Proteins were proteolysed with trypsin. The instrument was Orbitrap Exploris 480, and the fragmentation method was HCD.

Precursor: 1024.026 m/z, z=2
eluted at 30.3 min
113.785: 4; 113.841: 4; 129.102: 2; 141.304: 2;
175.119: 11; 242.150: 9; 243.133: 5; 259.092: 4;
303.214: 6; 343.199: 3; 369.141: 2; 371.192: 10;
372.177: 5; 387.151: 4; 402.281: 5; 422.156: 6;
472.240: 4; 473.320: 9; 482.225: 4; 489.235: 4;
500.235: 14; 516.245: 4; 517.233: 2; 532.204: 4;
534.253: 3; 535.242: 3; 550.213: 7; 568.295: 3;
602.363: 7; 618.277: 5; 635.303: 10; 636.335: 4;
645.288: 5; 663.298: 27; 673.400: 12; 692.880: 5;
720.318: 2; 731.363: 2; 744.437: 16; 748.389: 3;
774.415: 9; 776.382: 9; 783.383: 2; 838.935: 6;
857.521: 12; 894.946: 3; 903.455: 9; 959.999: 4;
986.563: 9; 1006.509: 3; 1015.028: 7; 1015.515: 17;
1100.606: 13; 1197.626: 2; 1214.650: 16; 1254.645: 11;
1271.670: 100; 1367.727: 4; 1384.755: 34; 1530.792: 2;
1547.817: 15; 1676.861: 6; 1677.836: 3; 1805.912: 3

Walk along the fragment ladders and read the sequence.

The 2+ precursor ion, m/z 1024.026, has neutral mass 2046.037 Da.

y series, C-terminal residue first, counted from water plus a proton (19.018):
y1 175.119: +156.101 = R
y2 303.214: +128.095 = K
y3 402.281: +99.067 = V
y4 473.320: +71.039 = A
y5 602.363: +129.043 = E
y6 673.400: +71.037 = A
y7 744.437: +71.037 = A
y8 857.521: +113.084 = L/I
y9 986.563: +129.042 = E
y10 1100.606: +114.043 = N
y11 1214.650: +114.044 = N
y12 1271.670: +57.020 = G
y13 1384.755: +113.085 = L/I
y14 1547.817: +163.062 = Y
y15 1676.861: +129.044 = E
y16 1805.912: +129.051 = E
Mass difference, last y ion to MH+: 241.13 = a gap (could be L/I + Q, in either order)

b-ion series, N-terminus onward, starting at 1.007 (a proton):
b(n) 242.150: +241.143 = a gap (could be L/I + Q, in either order)
b(n) 371.192: +129.042 = E
b(n) 500.235: +129.043 = E
b(n) 663.298: +163.063 = Y
b(n) 776.382: +113.084 = L/I

From these steps alone: [241.143]EEYLGNNELAAEAVKR. L = Leu or Ile.

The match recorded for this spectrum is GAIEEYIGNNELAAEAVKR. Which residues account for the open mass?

241.143 Da is GAI, whose residues add up to 241.143.
The whole peptide comes to 2046.038 Da, against 2046.037 measured.

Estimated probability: 99%
Fragment ions: y1 175.119 | b3 242.150 | IE internal 243.133 | EE internal 259.092 | y2 303.214 | a4 343.199 | b4 371.192 | IEE internal 372.177 | y3 402.281 | EEY internal 422.156 | a5 472.240 | y4 473.320 | b5-H2O 482.225 | b5 500.235 | IEEY internal 535.242 | y5 602.363 | a6 635.303 | y12++ 636.335 | b6-H2O 645.288 | b6 663.298 | y6 673.400 | y13++ 692.880 | y7 744.437 | a7 748.389 | y14++ 774.415 | b7 776.382 | y15++ 838.935 | y8 857.521 | y16-NH3++ 894.946 | y16++ 903.455 | y17++ 959.999 | y9 986.563 | precursor-H2O++ 1015.028 | precursor-NH3++ 1015.515 | y10 1100.606 | y11-NH3 1197.626 | y11 1214.650 | y12-NH3 1254.645 | y12 1271.670 | y13-NH3 1367.727 | y13 1384.755 | y14-NH3 1530.792 | y14 1547.817 | y15 1676.861 | y16 1805.912